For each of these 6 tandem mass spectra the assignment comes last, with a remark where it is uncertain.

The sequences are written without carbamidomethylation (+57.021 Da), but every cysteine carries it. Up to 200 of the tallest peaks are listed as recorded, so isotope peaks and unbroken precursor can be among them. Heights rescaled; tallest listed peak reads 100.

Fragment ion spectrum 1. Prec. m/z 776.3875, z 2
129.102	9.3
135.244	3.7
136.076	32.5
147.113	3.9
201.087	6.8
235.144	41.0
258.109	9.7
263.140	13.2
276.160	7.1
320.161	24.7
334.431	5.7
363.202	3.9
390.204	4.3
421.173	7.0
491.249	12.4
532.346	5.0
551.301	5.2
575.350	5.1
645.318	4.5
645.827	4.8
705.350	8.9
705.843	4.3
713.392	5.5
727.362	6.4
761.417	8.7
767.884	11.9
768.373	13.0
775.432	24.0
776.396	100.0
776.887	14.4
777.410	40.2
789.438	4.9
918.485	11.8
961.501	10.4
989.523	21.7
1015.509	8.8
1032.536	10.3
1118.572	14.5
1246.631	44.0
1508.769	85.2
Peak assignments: 147.11 [y1+ +K] | 276.16 [y2+ +E] | 575.35 [y4+ +K(+43.01)K] | 761.42 [y6+ +AD] | 961.50 [y8+ +EA] | 1032.54 [y9+ +A] | 645.32 [y12++ +GAE] | 263.14 [b2+ +VY] | 320.16 [b3+ +G] | 129.10 [y1-H2O+] | 1015.51 [y9-NH3+] | 235.14 [a2+] | 767.88 [parent-NH3++] | 258.11 [int. GAE] | 421.17 [int. YGAE] | 136.08 [Y immonium]
Proposed peptide: VYGAEAEAADK(+43.01)KEK
Estimated confidence: 0.50
Other candidates: VYGAEAEAADKK(+43.01)EK [0.30]
Observed mass: 1550.760 Da

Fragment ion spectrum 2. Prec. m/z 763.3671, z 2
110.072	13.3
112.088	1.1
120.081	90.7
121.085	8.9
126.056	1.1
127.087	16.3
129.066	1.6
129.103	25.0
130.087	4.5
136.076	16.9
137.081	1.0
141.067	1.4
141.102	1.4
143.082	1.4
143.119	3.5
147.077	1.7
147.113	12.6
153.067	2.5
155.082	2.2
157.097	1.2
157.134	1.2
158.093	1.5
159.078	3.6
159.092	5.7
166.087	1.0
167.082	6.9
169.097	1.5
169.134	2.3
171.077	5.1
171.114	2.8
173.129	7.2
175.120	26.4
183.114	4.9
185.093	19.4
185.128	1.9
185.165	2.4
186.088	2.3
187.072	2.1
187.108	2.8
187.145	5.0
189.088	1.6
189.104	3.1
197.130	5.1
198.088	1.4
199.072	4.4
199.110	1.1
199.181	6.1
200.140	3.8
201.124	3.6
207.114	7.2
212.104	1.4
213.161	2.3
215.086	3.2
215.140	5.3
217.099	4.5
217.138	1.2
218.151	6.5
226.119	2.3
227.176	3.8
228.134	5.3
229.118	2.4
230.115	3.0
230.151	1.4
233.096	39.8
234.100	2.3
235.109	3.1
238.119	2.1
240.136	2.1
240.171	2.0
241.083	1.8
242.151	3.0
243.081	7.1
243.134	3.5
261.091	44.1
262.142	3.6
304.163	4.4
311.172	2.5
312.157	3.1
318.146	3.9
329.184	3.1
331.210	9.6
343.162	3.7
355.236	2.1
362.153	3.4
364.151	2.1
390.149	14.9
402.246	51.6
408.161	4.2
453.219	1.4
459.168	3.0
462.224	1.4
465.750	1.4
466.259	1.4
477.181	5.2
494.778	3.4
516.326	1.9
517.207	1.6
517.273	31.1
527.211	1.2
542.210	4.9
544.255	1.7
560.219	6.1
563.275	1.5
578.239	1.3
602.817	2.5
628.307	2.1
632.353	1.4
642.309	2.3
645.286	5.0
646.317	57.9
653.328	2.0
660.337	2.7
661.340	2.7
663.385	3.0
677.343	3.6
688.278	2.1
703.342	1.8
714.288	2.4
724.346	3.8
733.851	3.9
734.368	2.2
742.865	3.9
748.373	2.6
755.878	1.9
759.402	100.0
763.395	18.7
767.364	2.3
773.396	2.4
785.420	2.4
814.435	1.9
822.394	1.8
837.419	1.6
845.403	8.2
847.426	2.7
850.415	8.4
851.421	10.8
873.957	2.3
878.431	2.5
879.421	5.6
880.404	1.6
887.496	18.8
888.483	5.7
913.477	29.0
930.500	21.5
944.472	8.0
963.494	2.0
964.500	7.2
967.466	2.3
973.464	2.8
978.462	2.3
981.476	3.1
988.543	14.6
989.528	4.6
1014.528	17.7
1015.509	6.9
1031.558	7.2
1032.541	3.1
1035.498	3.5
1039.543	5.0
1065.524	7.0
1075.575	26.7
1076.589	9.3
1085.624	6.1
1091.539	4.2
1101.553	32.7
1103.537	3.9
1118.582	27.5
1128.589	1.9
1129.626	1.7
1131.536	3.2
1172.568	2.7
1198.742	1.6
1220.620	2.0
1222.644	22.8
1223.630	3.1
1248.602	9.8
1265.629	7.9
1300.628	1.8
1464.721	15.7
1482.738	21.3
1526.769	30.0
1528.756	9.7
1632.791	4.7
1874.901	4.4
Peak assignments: 175.12 [y1+ +R] | 331.21 [y3+ +GV] | 402.25 [y4+ +A] | 517.27 [y5+ +D] | 646.32 [y6+ +E] | 759.40 [y7+ +L] | 930.50 [y8+ +K(+43.01)] | 465.75 [y8++] | 1031.56 [y9+ +T] | 1118.58 [y10+ +S] | 261.09 [b2+ +EM] | 408.16 [b3+ +F] | 158.09 [y1-NH3+] | 628.31 [y6-H2O+] | 913.48 [y8-NH3+] | 1014.53 [y9-NH3+] | 1101.55 [y10-NH3+] | 243.08 [b2-H2O+] | 390.15 [b3-H2O+] | 477.18 [b4-H2O+] | 233.10 [a2+] | 129.07 [int. AG] | 129.10 [int. GV-CO] | 157.10 [int. GV] | 159.08 [int. DA-CO] | 171.08 [int. ST-H2O] | 187.07 [int. DA] | 189.09 [int. ST] | 207.11 [int. FS-CO] | 215.14 [int. LE-CO] | 217.10 [int. FS-H2O] | 228.13 [int. AGV] | 235.11 [int. FS] | 243.13 [int. LE] | 343.16 [int. DAGV] | 112.09 [R-NH3 immonium] | 120.08 [F immonium] | 121.09 [F immonium iso1] | 234.10 [a2+ iso1]
Proposed peptide: EMFSTK(+43.01)LEDAGVR
Estimated confidence: 0.90
Modified residues: carbamylation on K6
Calculated monoisotopic mass: 1524.7242 Da
Cleavages seen: 10 of 12
Observed mass: 1524.720 Da

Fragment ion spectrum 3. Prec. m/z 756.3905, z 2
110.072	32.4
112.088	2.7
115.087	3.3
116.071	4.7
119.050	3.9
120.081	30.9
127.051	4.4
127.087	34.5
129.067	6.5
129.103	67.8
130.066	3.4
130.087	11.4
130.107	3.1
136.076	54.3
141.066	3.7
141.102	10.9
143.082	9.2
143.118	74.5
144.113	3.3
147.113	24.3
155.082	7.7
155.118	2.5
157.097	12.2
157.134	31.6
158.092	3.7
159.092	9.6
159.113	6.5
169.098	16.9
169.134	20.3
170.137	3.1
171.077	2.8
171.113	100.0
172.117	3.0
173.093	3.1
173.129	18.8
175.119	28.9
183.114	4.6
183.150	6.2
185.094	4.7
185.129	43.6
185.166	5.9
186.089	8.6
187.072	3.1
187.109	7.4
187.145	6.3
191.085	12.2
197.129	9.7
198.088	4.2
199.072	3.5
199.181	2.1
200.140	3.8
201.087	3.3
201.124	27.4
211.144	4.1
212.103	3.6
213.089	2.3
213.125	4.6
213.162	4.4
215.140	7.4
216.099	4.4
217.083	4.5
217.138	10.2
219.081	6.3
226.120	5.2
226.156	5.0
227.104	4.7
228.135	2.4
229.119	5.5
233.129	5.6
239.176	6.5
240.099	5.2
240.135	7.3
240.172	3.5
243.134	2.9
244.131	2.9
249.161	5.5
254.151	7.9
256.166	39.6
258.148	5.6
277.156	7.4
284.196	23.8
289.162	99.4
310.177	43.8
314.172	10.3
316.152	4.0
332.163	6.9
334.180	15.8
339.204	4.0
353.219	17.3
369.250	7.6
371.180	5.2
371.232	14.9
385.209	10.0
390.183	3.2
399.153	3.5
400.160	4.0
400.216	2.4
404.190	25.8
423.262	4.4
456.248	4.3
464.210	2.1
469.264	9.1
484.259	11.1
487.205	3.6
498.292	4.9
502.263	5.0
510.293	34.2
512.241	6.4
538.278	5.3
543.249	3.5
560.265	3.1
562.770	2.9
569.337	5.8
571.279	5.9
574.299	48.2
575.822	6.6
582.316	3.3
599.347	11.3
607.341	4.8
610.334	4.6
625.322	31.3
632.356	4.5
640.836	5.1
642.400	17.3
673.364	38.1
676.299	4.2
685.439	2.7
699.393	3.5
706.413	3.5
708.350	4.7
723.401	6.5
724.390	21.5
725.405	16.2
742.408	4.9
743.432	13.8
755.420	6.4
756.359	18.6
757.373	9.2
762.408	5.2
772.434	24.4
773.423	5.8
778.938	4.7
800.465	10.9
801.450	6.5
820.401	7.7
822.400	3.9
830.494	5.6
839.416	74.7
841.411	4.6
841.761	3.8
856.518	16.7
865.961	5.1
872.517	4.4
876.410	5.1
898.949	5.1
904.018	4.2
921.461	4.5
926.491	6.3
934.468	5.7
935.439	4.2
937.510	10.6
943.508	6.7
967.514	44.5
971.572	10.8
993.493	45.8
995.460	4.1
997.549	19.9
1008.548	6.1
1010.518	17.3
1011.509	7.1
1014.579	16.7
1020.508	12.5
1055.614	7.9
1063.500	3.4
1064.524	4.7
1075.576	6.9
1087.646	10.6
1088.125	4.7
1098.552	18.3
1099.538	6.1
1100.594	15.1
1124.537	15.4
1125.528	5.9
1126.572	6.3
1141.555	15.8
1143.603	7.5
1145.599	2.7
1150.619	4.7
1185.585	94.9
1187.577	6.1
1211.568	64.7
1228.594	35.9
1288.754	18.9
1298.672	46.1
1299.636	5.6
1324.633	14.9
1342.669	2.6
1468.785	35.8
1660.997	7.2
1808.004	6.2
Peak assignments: 147.11 [y1+ +K] | 310.18 [y2+ +Y] | 423.26 [y3+ +I] | 510.29 [y4+ +S] | 625.32 [y5+ +D] | 724.39 [y6+ +V] | 839.42 [y7+ +D] | 1010.52 [y8+ +K(+43.01)] | 1141.56 [y9+ +M] | 571.28 [y9++] | 1228.59 [y10+ +S] | 171.11 [b2+ +AV] | 284.20 [b3+ +I] | 371.23 [b4+ +S] | 129.10 [y1-H2O+] | 130.09 [y1-NH3+] | 993.49 [y8-NH3+] | 1124.54 [y9-NH3+] | 562.77 [y9-NH3++] | 1211.57 [y10-NH3+] | 353.22 [b4-H2O+] | 484.26 [b5-H2O+] | 1185.59 [b11-NH3+] | 143.12 [a2+] | 173.13 [int. IS-CO] | 183.11 [int. IS-H2O] | 185.17 [int. VI-CO] | 191.09 [int. SM-CO] | 201.12 [int. IS] | 213.16 [int. VI] | 219.08 [int. SM] | 249.16 [int. IY-CO] | 277.16 [int. IY] | 316.15 [int. DSI] | 332.16 [int. ISM] | 390.18 [int. SMK(+43.01)] | 136.08 [Y immonium] | 130.11 [y1-H2O+ iso1] | 172.12 [b2+ iso1]
Proposed peptide: AVISMK(+43.01)DVDSIYK
Estimated confidence: 0.90
Modified residues: carbamylation on K6
Calculated monoisotopic mass: 1510.7701 Da
Cleavages seen: 11 of 12
Observed mass: 1510.766 Da

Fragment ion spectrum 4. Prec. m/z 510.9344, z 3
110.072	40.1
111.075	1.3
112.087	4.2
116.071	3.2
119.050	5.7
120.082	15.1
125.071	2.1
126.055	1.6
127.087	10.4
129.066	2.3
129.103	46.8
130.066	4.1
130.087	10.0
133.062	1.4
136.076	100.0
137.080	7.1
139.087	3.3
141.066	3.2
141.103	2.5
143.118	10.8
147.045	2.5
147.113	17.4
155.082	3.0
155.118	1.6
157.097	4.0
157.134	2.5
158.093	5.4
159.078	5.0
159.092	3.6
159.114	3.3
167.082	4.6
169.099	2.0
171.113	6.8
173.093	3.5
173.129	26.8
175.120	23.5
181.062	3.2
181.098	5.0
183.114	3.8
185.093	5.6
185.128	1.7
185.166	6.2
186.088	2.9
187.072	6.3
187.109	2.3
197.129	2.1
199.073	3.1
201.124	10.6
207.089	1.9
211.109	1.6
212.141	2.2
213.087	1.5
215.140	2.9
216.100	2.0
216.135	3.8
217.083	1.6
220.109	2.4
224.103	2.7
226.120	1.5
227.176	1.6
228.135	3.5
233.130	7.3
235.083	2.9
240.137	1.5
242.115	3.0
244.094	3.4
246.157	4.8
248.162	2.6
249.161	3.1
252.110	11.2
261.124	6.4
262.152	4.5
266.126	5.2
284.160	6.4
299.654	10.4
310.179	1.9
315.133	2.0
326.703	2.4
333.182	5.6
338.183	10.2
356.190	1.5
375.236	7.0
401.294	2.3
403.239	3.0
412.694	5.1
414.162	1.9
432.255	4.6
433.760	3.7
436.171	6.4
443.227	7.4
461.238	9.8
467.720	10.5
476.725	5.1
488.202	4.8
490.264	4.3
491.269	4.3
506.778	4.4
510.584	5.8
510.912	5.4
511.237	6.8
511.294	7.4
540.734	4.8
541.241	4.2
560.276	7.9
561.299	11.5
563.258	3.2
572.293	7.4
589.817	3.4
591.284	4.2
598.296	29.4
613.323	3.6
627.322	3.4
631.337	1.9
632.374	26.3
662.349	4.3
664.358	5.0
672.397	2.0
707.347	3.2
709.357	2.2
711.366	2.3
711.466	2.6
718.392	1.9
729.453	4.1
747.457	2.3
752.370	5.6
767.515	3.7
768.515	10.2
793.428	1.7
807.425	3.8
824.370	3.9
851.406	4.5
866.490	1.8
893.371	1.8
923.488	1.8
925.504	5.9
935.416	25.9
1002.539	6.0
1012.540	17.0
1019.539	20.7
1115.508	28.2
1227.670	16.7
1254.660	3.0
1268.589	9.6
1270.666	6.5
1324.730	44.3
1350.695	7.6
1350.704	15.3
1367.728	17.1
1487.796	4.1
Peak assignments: 147.11 [y1+ +K] | 333.18 [y3+ +GE] | 461.24 [y4+ +Q] | 598.30 [y5+ +H] | 299.65 [y5++] | 356.19 [y6++ +I] | 925.50 [y8+ +TL] | 1012.54 [y9+ +S] | 506.78 [y9++] | 1270.67 [y11+ +SK(+43.01)] | 1367.73 [y12+ +P] | 261.12 [b2+ +YP] | 707.35 [b6+] | 129.10 [y1-H2O+] | 130.09 [y1-NH3+] | 130.07 [y2-NH3++] | 443.23 [y4-H2O+] | 807.43 [y7-NH3+] | 627.32 [y11-NH3++] | 1350.70 [y12-NH3+] | 233.13 [a2+] | 315.13 [int. QGE] | 110.07 [H immonium] | 136.08 [Y immonium] | 111.08 [H immonium iso1] | 137.08 [Y immonium iso1]
Proposed peptide: YPSK(+43.01)STLIHQGEK
Estimated confidence: 0.85
Modified residues: carbamylation on K4
Calculated monoisotopic mass: 1529.7838 Da
Cleavages seen: 10 of 12
Taxon: Enterobacter cloacae
Observed mass: 1529.781 Da

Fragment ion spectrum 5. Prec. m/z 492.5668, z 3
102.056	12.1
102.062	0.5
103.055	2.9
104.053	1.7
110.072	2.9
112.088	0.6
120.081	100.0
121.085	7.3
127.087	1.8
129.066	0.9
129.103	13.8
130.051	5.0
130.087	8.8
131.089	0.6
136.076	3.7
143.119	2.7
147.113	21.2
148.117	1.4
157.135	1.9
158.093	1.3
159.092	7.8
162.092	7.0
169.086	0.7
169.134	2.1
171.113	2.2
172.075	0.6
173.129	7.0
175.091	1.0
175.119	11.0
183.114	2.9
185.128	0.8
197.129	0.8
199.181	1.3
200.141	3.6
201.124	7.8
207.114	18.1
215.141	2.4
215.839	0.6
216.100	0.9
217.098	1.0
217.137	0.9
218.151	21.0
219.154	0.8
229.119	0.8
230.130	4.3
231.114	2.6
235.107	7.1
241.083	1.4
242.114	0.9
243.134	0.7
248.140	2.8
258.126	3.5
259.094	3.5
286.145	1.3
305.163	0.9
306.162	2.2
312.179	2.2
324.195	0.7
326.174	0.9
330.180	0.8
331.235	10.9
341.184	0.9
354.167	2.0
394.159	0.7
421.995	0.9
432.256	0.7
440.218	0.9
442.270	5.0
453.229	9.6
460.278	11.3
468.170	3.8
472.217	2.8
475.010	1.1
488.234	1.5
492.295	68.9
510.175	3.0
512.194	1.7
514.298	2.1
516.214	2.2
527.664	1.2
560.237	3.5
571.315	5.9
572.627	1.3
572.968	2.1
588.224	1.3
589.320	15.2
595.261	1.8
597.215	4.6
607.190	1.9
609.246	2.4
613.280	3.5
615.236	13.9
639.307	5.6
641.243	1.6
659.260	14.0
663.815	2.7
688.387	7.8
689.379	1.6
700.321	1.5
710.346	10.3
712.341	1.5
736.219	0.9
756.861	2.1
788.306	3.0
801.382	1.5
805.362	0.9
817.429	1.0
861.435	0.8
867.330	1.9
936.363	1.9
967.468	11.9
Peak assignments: 147.11 [y1+ +K] | 218.15 [y2+ +A] | 331.24 [y3+ +L] | 460.28 [y4+ +E] | 589.32 [y5+ +E] | 688.39 [y6+ +V] | 817.43 [y7+ +E] | 235.11 [b2+ +FS] | 588.22 [b5+ +LTD(+23.96)] | 659.26 [b6+ +A] | 788.31 [b7+ +E] | 129.10 [y1-H2O+] | 130.09 [y1-NH3+] | 200.14 [y2-H2O+] | 201.12 [y2-NH3+] | 442.27 [y4-H2O+] | 571.32 [y5-H2O+] | 217.10 [b2-H2O+] | 330.18 [b3-H2O+] | 207.11 [a2+] | 157.14 [int. LA-CO] | 185.13 [int. LA] | 197.13 [int. LT-H2O] | 215.14 [int. LT] | 229.12 [int. EV] | 241.08 [int. EE-H2O] | 243.13 [int. EL] | 259.09 [int. EE] | 102.06 [E immonium] | 120.08 [F immonium] | 121.09 [F immonium iso1] | 131.09 [y1-NH3+ iso1] | 148.12 [y1+ iso1] | 219.15 [y2+ iso1]
Proposed peptide: FSLTDAEVEELAK and an aluminium ion in place of three protons (+23.958 Da), position not fixed by the fragments
Estimated confidence: 0.90
Observed mass: 1474.679 Da

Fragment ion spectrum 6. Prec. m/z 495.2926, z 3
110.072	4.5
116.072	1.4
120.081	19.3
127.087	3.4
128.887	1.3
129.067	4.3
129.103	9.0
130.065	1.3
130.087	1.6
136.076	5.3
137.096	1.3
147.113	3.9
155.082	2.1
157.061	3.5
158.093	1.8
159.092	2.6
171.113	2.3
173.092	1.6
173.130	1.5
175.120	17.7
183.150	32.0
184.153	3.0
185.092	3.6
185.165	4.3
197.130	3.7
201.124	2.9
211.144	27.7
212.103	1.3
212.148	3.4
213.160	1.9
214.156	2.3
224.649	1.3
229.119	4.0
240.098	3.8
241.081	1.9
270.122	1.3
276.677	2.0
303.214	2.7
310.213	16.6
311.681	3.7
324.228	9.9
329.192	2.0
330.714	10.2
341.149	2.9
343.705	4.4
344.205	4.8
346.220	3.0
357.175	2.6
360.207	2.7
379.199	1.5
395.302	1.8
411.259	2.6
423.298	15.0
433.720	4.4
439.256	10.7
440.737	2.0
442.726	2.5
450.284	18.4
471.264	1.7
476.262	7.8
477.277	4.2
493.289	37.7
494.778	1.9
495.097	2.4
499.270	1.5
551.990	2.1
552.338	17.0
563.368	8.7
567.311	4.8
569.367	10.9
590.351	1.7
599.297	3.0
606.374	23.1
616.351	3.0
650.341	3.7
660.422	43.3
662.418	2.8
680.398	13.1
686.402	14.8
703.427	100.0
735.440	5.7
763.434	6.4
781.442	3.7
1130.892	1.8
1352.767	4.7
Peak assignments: 175.12 [y1+ +R] | 346.22 [y2+ +K(+43.01)] | 493.29 [y3+ +F] | 606.37 [y4+ +L] | 703.43 [y5+ +P] | 211.14 [b2+ +LP] | 324.23 [b3+ +I] | 423.30 [b4+ +V] | 552.34 [b5+ +E] | 680.40 [b6+ +Q] | 781.44 [b7+ +T] | 158.09 [y1-NH3+] | 329.19 [y2-NH3+] | 476.26 [y3-NH3+] | 686.40 [y5-NH3+] | 343.71 [y5-NH3++] | 1352.77 [y11-H2O+] | 763.43 [b7-H2O+] | 183.15 [a2+] | 395.30 [a4+] | 185.17 [int. IV-CO] | 201.12 [int. VE-CO] | 213.16 [int. IV] | 229.12 [int. VE] | 310.21 [int. PIV] | 357.18 [int. VEQ] | 439.26 [int. PIVE] | 567.31 [int. PIVEQ] | 120.08 [F immonium] | 184.15 [a2+ iso1] | 212.15 [b2+ iso1]
Proposed peptide: LPIVEQTPLFK(+43.01)R
Estimated confidence: 0.90
Modified residues: carbamylation on K11
Calculated monoisotopic mass: 1482.8558 Da
Cleavages seen: 10 of 11
Taxon: Enterobacter cloacae
Observed mass: 1482.856 Da

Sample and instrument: Source organism: Enterobacter cloacae. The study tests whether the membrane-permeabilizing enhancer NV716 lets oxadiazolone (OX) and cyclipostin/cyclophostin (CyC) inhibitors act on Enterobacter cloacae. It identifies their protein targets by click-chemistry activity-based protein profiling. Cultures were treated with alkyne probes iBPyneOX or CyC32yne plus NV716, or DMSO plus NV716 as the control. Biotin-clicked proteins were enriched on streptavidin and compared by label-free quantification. The protein sample was treated with trypsin for digestion. Acquisition instrument: Q Exactive Plus. The software merged each recognised isotope cluster into one peak at charge 1.